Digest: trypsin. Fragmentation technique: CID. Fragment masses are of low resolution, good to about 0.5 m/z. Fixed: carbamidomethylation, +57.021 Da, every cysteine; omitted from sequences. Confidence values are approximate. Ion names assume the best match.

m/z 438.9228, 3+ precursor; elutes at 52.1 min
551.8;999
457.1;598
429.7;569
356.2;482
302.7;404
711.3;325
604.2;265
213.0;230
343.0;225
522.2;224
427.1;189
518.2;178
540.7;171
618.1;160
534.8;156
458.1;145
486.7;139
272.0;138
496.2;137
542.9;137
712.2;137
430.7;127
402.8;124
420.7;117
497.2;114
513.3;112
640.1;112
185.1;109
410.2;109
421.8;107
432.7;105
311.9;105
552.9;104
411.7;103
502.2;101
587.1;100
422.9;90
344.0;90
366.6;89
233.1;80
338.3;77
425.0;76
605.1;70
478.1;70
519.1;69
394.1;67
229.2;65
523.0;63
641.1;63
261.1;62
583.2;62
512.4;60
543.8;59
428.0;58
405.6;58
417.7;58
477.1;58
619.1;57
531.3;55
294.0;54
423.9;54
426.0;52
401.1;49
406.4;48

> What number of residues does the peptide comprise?
Number of residues: 13.

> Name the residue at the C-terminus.
It is arginine (R).

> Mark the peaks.
272.0 (y(2) +PR); 343.0 (y(3) +A); 457.1 (y(4) +N); 604.2 (y(5) +F); 302.7 (y(5) 2+); 338.3 (y(6) 2+ +A); 366.6 (y(7) 2+ +G); 410.2 (y(8) 2+ +S); 502.2 (y(10) 2+ +IA); 551.8 (y(11) 2+ +V); 213.0 (b(2) +LV); 496.2 (b(5) +VIA); 583.2 (b(6) +S); 711.3 (b(8) +GA); 356.2 (b(8) 2+); 429.7 (b(9) 2+ +F); 486.7 (b(10) 2+ +N); 522.2 (b(11) 2+ +A); 294.0 (b(3)-H2O); 420.7 (b(9)-H2O 2+); 513.3 (b(11)-H2O 2+); 458.1 (y(4) iso1); 605.1 (y(5) iso1); 712.2 (b(8) iso1)

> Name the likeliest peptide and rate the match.
LVVIASGAFNAPR (99%)